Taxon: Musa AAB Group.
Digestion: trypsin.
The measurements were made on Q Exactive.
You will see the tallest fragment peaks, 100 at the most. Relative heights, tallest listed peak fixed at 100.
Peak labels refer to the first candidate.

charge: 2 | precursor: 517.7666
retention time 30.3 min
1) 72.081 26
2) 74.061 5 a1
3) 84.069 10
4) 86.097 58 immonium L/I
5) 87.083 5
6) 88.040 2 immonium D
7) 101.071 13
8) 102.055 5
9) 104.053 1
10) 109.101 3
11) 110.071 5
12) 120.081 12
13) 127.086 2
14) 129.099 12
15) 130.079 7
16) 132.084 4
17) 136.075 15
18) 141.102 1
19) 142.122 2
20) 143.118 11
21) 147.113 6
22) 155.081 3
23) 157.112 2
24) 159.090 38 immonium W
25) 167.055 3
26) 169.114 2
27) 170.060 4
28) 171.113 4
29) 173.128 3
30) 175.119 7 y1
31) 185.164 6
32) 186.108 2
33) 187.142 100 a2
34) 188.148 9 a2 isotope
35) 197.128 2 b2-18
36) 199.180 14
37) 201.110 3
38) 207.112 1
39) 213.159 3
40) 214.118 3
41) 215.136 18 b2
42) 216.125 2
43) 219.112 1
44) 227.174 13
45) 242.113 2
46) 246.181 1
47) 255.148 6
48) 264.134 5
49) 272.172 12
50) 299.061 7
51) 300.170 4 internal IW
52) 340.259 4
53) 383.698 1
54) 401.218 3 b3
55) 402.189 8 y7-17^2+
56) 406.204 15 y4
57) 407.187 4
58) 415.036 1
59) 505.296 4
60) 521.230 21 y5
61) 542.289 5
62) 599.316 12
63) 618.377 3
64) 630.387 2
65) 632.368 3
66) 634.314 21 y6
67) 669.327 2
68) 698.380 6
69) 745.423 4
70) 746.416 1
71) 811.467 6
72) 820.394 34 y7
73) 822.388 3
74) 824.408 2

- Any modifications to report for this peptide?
  None.

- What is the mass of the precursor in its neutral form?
  1033.519 Da, the result of (m/z minus 1.00728) times 2.

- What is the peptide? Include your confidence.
  TIWLDSSGR (prob. 99%)

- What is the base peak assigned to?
  m/z 187.142 corresponds to a2, i.e. the first 2 residues (TI), charge 1+, minus CO.

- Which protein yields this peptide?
  (wild Malaysian banana) hypothetical protein (GSMUA_318710.1, A0A8D7FF70, Musa acuminata), residues 366 to 374 (shared; other genes: 2).

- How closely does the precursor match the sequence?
  The theoretical value, m/z 517.7669, yields a relative error of -0.6 ppm.

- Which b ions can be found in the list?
  b2 and b3.